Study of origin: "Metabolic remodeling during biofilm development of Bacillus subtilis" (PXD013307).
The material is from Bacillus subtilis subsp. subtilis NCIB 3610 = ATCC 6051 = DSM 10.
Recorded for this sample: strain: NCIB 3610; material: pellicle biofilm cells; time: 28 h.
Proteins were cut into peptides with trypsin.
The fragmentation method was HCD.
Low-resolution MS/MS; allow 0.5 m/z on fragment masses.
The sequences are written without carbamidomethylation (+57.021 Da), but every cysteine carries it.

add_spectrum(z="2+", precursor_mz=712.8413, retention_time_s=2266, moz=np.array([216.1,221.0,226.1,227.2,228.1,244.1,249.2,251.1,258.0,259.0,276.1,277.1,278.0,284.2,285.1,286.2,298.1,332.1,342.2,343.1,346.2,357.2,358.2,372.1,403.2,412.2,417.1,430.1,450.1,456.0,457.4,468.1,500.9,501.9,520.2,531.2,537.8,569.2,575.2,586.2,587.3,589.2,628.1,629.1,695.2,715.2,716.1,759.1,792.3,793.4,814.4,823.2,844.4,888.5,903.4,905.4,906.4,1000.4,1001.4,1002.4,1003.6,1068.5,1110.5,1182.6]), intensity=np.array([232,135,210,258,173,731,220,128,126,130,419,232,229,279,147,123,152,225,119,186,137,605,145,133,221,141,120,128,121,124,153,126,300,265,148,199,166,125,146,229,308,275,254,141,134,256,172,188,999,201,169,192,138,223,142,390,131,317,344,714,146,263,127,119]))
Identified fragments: 450.1 -> y4+, 695.2 -> y6+, 792.3 -> y7+, 905.4 -> y8+, 1068.5 -> y9+, 244.1 -> b2+, 357.2 -> b3+, 520.2 -> b4+, 346.2 -> y3-NH3+, 226.1 -> b2-H2O+, 844.4 -> b7-NH3+, 216.1 -> a2+, 358.2 -> b3+ M+1, 793.4 -> y7+ M+1, 906.4 -> y8+ M+1
Top hit: NELYLPMNSTDK
Estimated confidence: 0.99
Chemical formula: C61H97N15O22S
Precursor mass error: +1.9 ppm
Residues whose order the peaks leave open: N1-E2, M7-N8, S9-K12